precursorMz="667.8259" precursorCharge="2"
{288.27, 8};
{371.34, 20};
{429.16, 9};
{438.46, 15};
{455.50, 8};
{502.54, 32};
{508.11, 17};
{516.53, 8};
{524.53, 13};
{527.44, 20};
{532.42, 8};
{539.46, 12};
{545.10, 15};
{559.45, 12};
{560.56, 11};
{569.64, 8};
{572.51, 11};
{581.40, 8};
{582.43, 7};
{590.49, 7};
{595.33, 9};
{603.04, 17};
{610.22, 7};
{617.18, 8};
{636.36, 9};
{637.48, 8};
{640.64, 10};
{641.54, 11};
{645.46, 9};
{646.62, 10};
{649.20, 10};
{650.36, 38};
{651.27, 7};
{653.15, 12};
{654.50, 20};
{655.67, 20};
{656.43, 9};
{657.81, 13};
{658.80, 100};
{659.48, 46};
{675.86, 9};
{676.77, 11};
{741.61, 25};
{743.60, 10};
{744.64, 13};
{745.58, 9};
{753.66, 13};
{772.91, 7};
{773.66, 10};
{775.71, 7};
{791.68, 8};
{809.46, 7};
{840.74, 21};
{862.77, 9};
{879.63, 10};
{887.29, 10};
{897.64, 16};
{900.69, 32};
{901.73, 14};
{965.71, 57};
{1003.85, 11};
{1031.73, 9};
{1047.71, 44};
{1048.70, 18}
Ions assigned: 438.46 (y4); 539.46 (y5); 654.50 (y6); 753.66 (y7); 900.69 (y8); 1047.71 (y9); 524.53 (y9++); 288.27 (b2); 582.43 (b4); 897.64 (b7); 879.63 (b7-H2O); 658.80 (p-H2O++); 901.73 (y8 isotope); 1048.70 (y9 isotope)
First choice: TWM[Oxidation]FVDTPPPK
Chance of being right: 99%
Not ruled out: none
Modifications: oxidation on M3
Mass error: -0.3 ppm
Intensity explained: 32%
Bonds covered: 6 of 10
Order not fixed by the main ion series: T1-W2, P8-K11

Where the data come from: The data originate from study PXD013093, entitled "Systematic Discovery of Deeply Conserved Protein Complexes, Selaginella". The sample derives from Selaginella moellendorffii. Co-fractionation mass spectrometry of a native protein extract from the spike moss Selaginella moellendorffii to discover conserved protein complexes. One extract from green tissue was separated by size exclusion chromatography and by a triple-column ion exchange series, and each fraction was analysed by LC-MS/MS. Experimental condition: run type: fraction series; material: green tissue; extract: native protein extract, size exclusion chromatography; fraction: SEC fraction 26. Enzyme: trypsin. Instrument for these spectra: Orbitrap Fusion Lumos. Fragment m/z values are accurate only to about 0.5.